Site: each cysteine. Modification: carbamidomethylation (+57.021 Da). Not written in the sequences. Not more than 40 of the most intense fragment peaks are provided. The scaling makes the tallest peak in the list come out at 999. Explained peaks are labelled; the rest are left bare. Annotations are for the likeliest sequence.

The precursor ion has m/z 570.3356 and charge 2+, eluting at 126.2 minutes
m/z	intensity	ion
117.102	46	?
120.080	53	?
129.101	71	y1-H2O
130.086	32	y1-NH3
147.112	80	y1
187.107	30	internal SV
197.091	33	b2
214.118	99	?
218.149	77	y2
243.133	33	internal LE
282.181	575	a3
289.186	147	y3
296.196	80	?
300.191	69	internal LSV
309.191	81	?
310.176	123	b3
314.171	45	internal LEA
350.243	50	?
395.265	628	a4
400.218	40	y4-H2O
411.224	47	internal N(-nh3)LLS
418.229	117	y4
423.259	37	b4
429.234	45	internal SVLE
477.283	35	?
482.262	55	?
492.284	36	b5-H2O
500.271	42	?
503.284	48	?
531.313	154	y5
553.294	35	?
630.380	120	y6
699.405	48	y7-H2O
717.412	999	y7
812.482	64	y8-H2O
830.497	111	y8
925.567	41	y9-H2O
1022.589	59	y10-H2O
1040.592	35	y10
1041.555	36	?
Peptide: VN(-nh3)LLSVLEAAK (prob. 65%)
Measured neutral mass: 1138.657 Da

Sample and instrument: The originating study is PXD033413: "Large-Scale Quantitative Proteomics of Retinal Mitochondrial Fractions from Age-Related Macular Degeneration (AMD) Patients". The sample was taken from Homo sapiens. Recorded for this sample: material: retinal pigment epithelium, organelle-enriched fraction; clinical group: no AMD (Minnesota Grading System stage 1). Protein digestion was performed with trypsin. The mass spectrometer was Orbitrap Fusion Lumos.